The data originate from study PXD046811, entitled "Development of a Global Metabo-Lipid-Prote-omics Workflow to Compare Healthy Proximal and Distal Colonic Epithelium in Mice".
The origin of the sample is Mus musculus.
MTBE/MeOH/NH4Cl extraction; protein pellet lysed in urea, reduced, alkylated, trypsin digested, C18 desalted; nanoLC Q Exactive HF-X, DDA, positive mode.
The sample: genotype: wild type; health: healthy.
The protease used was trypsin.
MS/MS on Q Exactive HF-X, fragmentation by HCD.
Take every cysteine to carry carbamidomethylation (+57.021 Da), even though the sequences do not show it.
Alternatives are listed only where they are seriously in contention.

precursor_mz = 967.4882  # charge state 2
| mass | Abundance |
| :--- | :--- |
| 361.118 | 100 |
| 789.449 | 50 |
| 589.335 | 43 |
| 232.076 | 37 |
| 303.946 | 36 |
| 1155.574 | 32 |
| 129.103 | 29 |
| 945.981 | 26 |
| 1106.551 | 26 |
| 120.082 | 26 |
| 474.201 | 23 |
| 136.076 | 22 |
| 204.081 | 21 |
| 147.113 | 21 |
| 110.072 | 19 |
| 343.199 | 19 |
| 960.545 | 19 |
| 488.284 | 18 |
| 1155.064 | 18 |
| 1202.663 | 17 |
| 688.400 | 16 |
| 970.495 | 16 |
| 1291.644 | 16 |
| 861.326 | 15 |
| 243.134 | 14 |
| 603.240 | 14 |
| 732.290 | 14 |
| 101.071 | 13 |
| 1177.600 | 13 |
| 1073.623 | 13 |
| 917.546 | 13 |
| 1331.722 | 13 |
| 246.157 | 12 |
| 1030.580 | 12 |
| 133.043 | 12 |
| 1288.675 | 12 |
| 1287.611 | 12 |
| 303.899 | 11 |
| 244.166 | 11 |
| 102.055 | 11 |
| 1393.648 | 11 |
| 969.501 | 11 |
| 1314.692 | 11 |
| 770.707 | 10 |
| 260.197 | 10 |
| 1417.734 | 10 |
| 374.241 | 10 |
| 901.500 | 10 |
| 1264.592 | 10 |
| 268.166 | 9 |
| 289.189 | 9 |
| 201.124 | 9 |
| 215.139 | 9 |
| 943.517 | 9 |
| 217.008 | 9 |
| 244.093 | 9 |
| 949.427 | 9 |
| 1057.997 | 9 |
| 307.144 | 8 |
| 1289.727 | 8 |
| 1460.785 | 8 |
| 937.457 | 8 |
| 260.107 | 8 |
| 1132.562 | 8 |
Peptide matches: {"CAELEEELK[Carbamyl]TVTNNLK": "good, 90%"}
Mods: carbamylation on K9
Elemental formula: C80H136N22O31S
Precursor error: +8.1 ppm
Share of listed intensity explained: 52%
Backbone bonds with an ion: 14 of 15
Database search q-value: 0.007
Order not shown by the fragments: C1-A2
Fragment annotation: 147.11 y1 | 260.20 y2 | 374.24 y3 | 488.28 y4 | 589.34 y5 | 688.40 y6 | 789.45 y7 | 960.55 y8 | 1073.62 y9 | 1202.66 y10 | 1331.72 y11 | 1460.79 y12 | 232.08 b2 | 361.12 b3 | 474.20 b4 | 603.24 b5 | 732.29 b6 | 861.33 b7 | 129.10 y1-H2O | 943.52 y8-NH3 | 1314.69 y11-NH3 | 133.04 a1 | 204.08 a2 | 201.12 TV internal | 215.14 EL-CO internal | 243.13 EL internal | 102.06 Imm-E